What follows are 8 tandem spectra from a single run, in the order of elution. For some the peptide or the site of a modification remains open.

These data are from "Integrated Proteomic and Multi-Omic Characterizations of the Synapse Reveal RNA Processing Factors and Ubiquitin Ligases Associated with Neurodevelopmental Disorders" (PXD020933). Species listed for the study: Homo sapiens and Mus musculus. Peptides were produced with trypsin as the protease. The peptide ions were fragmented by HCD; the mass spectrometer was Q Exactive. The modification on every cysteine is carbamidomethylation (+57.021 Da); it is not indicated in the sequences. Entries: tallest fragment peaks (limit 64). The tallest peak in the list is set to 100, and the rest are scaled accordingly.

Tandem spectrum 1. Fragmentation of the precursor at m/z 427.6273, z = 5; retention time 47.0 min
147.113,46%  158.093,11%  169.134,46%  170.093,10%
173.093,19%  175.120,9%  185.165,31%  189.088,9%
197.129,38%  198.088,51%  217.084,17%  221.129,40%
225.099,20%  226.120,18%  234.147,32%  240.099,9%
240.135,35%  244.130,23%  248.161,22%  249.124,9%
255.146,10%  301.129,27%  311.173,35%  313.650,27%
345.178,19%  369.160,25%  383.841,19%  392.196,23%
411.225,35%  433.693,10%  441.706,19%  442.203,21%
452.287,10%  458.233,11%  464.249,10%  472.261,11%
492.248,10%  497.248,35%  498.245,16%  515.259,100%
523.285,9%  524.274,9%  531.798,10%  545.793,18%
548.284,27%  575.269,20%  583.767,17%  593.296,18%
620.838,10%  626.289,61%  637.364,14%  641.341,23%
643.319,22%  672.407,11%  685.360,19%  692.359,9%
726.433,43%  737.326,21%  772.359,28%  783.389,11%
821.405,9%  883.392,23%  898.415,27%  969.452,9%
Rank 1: ATDKTFVEKLVQEQGSHSK with an M+2 precursor - 99%
Calculated mass: 2131.0909 Da
Share of listed intensity explained: 38%
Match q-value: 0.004
Observed mass: 2133.100 Da (M+2 peak)
Order taken from the database: A1-T2, D3-V7, K9-Q12, S16-H17
Assigned peaks:
147.113	y1 +K
234.147	y2 +S
458.233	y4 +SH
515.259	y5 +G
643.319	y6 +Q
772.359	y7 +E
620.838	y11²⁺
685.360	y12²⁺ +E
173.093	b2 +AT
497.248	y5-H2O
249.124	y5-H2O²⁺
626.289	y6-NH3
313.650	y6-NH3²⁺
883.392	y8-NH3
441.706	y8-H2O²⁺
442.203	y8-NH3²⁺
548.284	y10-NH3²⁺
345.178	internal-TDK
492.248	internal-DKTF

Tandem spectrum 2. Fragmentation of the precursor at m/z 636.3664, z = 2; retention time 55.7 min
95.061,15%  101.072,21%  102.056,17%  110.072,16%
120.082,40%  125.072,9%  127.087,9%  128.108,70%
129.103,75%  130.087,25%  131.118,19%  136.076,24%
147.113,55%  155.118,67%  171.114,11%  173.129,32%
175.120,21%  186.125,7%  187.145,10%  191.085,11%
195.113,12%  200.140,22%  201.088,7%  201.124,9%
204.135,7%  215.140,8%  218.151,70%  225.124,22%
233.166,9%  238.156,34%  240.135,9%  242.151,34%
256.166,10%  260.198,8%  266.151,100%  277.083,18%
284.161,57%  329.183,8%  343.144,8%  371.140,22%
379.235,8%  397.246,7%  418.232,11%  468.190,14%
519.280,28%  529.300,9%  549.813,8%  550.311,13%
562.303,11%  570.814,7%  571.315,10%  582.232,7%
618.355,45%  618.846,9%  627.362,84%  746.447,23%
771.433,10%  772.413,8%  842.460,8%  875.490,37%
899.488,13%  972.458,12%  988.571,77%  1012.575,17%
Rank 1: [Acetyl]-LQLEKVTAEAK - 90%
Calculated mass: 1270.7133 Da
Mass error: +3.9 ppm
Share of listed intensity explained: 61%
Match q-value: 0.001
Observed mass: 1270.718 Da
Order taken from the database: L1-Q2, A8-E9
Assigned peaks:
147.113	y1 +K
218.151	y2 +A
418.232	y4 +AE
519.280	y5 +T
618.355	y6 +V
746.447	y7 +K
875.490	y8 +E
988.571	y9 +L
284.161	b2 +[Acetyl]-LQ
397.246	b3 +L
129.103	y1-H2O
130.087	y1-NH3
200.140	y2-H2O
201.124	y2-NH3
329.183	y3-H2O
549.813	y10-H2O²⁺
550.311	y10-NH3²⁺
266.151	b2-H2O
379.235	b3-H2O
128.108	a1
256.166	a2
627.362	prec-H2O²⁺
201.088	internal-AE
242.151	internal-QL
101.072	immonium Q
102.056	immonium E

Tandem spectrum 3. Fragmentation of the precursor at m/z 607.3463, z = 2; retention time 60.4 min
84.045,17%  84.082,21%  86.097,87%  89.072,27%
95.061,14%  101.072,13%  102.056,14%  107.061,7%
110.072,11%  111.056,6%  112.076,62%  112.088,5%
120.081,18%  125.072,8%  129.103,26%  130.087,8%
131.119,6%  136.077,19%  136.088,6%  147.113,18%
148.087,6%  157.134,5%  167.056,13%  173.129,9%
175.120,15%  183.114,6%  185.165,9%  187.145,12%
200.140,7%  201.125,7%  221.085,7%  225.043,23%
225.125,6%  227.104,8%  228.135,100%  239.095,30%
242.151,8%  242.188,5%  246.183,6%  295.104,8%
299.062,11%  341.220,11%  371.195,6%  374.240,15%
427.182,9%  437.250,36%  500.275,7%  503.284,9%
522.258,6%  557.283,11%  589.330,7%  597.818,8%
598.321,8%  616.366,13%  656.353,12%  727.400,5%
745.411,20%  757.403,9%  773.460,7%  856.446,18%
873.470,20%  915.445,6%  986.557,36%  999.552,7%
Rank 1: AK[Formyl]LQELEGAVK - 60% / [Formyl]-AKLQELEGAVK - 30%
Positional isomers that this scan does not fully resolve.
Observed mass: 1212.678 Da
Assigned peaks for the first candidate:
147.113	y1 +K
246.183	y2 +V
374.240	y4 +GA
503.284	y5 +E
616.366	y6 +L
745.411	y7 +E
873.470	y8 +Q
986.557	y9 +L
228.135	b2 +AK[Formyl]
341.220	b3 +L
598.321	b5 +QE
129.103	y1-H2O
130.087	y1-NH3
727.400	y7-H2O
856.446	y8-NH3
200.140	a2
371.195	internal-LQE
84.045	immonium E-H2O
84.082	immonium K-NH3
86.097	immonium L/I
101.072	immonium Q
102.056	immonium E

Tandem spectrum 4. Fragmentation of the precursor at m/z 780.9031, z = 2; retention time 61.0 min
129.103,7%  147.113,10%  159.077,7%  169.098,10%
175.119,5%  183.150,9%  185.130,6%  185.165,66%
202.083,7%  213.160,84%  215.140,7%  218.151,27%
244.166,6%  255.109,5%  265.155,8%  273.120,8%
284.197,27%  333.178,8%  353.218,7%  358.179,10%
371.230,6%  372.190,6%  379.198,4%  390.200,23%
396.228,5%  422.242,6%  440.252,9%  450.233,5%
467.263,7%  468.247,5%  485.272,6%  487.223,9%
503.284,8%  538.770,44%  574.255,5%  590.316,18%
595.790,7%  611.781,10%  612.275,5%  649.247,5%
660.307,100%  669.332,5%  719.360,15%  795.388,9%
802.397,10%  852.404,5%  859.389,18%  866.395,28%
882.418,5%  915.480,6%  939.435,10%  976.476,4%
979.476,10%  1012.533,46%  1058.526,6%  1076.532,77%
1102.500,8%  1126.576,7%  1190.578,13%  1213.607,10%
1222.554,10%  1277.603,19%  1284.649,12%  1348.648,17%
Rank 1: VLASNPIM[Oxidation]ESIGN[Deamidated]AK - 99%
Calculated mass: 1559.7865 Da
Mass error: +3.3 ppm
Share of listed intensity explained: 72%
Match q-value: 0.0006
Observed mass: 1559.792 Da
Order taken from the database: V1-L2
Assigned peaks:
147.113	y1 +K
218.151	y2 +A
333.178	y3 +N[Deamidated]
390.200	y4 +G
503.284	y5 +I
590.316	y6 +S
719.360	y7 +E
866.395	y8 +M[Oxidation]
979.476	y9 +I
1076.532	y10 +P
538.770	y10²⁺
1190.578	y11 +N
595.790	y11²⁺
1277.603	y12 +S
1348.648	y13 +A
213.160	b2 +VL
284.197	b3 +A
371.230	b4 +S
485.272	b5 +N
1058.526	b10
129.103	y1-H2O
372.190	y4-H2O
802.397	y8-CH4SO
915.480	y9-CH4SO
1012.533	y10-CH4SO
1126.576	y11-CH4SO
1213.607	y12-CH4SO
1284.649	y13-CH4SO
353.218	b4-H2O
467.263	b5-H2O
468.247	b5-NH3
185.165	a2
159.077	internal-AS
185.130	internal-LA
202.083	internal-SN
255.109	internal-ASN-H2O
273.120	internal-ASN
358.179	internal-PIM[Oxidation]
487.223	internal-PIM[Oxidation]E
574.255	internal-PIM[Oxidation]ES

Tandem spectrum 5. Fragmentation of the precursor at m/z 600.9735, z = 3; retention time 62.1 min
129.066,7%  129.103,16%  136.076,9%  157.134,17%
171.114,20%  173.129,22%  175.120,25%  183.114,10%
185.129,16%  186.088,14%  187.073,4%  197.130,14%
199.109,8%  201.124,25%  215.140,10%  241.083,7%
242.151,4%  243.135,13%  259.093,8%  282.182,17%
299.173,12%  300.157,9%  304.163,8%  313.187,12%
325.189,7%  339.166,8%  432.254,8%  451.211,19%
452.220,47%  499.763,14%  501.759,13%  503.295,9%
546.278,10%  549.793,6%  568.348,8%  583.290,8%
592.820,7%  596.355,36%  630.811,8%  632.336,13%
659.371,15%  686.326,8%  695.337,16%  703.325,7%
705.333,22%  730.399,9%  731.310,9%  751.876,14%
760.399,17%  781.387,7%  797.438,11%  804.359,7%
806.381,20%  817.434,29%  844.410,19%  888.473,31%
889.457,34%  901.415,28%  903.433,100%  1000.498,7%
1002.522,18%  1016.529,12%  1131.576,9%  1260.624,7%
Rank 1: IGQLEEQ[Deamidated]LEQEAKER - 99%
Calculated mass: 1799.8901 Da
Mass error: +4.7 ppm
Share of listed intensity explained: 23%
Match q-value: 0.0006
Observed mass: 1799.899 Da
Order taken from the database: L8-E9
Assigned peaks:
175.120	y1 +R
304.163	y2 +E
432.254	y3 +K
503.295	y4 +A
632.336	y5 +E
760.399	y6 +Q
1002.522	y8 +LE
501.759	y8²⁺
1131.576	y9 +Q[Deamidated]
1260.624	y10 +E
630.811	y10²⁺
695.337	y11²⁺ +E
751.876	y12²⁺ +L
844.410	y14²⁺ +GQ
171.114	b2 +IG
299.173	b3 +Q
686.326	y11-H2O²⁺
781.387	b7-H2O

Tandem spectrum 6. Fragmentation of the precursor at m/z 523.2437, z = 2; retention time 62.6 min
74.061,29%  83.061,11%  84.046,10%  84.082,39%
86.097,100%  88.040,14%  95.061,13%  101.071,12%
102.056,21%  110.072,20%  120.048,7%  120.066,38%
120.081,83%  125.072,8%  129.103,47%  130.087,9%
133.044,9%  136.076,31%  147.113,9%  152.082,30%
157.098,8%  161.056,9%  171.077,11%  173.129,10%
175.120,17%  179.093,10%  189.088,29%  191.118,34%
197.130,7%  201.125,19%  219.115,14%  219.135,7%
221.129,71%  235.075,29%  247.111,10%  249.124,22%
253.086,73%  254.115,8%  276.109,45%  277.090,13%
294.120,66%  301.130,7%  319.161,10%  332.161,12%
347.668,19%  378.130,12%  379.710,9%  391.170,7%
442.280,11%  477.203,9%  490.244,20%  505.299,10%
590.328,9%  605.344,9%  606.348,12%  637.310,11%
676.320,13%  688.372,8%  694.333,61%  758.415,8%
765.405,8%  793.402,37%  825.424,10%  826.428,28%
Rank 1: [Acetyl]-HNPVFGVM[Oxidation]S - 70%
Observed mass: 1044.473 Da
Assigned peaks:
253.086	y2 +M[Oxidation]S
294.120	b2 +[Acetyl]-HN
391.170	b3 +P
490.244	b4 +V
637.310	b5 +F
319.161	b5²⁺
694.333	b6 +G
347.668	b6²⁺
793.402	b7 +V
88.040	y1-H2O
189.088	y2-CH4SO
235.075	y2-H2O
688.372	y7-CH4SO
276.109	b2-H2O
277.090	b2-NH3
676.320	b6-H2O
152.082	a1
765.405	a7
110.072	immonium H
120.081	immonium F

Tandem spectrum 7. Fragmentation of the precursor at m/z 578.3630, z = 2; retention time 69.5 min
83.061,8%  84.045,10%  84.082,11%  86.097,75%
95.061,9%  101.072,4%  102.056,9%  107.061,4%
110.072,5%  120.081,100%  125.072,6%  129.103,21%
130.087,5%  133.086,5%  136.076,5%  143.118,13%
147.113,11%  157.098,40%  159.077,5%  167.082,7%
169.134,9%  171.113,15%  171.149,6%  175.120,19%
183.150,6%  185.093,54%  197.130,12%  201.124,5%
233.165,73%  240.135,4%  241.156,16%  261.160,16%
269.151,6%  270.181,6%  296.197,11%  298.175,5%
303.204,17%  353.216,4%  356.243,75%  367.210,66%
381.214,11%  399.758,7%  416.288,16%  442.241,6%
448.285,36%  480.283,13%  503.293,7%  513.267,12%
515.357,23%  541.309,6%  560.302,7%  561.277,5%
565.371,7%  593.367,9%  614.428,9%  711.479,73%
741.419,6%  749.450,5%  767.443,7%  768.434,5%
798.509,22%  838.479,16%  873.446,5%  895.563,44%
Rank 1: FLPSPVVIK[Formyl]K - 90%
Calculated mass: 1154.7063 Da
Mass error: +4.4 ppm
Share of listed intensity explained: 72%
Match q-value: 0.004
Observed mass: 1154.711 Da
Order taken from the database: F1-L2
Assigned peaks:
147.113	y1 +K
303.204	y2 +K[Formyl]
416.288	y3 +I
515.357	y4 +V
614.428	y5 +V
711.479	y6 +P
356.243	y6²⁺
798.509	y7 +S
399.758	y7²⁺
895.563	y8 +P
448.285	y8²⁺
261.160	b2 +FL
129.103	y1-H2O
130.087	y1-NH3
233.165	a2
157.098	internal-PS-CO
167.082	internal-PS-H2O
169.134	internal-PV-CO
185.093	internal-PS
197.130	internal-PV
270.181	internal-IK[Formyl]
296.197	internal-PVV
298.175	internal-LPS
381.214	internal-PSPV
480.283	internal-PSPVV
565.371	internal-PVVIK[Formyl]
593.367	internal-PSPVVI
84.082	immonium K-NH3
86.097	immonium L/I
120.081	immonium F

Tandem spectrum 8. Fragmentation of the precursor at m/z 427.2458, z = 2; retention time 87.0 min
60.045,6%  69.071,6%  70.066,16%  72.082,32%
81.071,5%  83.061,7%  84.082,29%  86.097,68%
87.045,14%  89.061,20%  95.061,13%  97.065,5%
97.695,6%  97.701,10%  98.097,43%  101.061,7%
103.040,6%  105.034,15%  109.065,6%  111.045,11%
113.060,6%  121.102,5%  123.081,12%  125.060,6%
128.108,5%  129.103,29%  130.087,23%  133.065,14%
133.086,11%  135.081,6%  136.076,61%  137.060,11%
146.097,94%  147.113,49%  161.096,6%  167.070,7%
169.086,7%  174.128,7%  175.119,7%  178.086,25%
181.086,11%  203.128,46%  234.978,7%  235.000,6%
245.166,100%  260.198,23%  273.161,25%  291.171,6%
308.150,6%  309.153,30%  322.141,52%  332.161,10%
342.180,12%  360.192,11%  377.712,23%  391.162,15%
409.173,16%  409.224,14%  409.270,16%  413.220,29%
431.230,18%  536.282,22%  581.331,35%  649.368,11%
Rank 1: [Delta:H(2)C(2)]-VFSAYIK - 85%
Calculated mass: 852.4745 Da
Mass error: +2.9 ppm
Share of listed intensity explained: 52%
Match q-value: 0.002
Observed mass: 852.477 Da
Order taken from the database: V1-F2
Assigned peaks:
147.113	y1 +K
260.198	y2 +I
581.331	y5 +SAY
291.171	y5²⁺
273.161	b2 +[Delta:H(2)C(2)]-VF
360.192	b3 +S
431.230	b4 +A
129.103	y1-H2O
130.087	y1-NH3
342.180	b3-H2O
413.220	b4-H2O
98.097	a1
245.166	a2
322.141	internal-SAY
60.045	immonium S
72.082	immonium V
84.082	immonium K-NH3
86.097	immonium L/I
136.076	immonium Y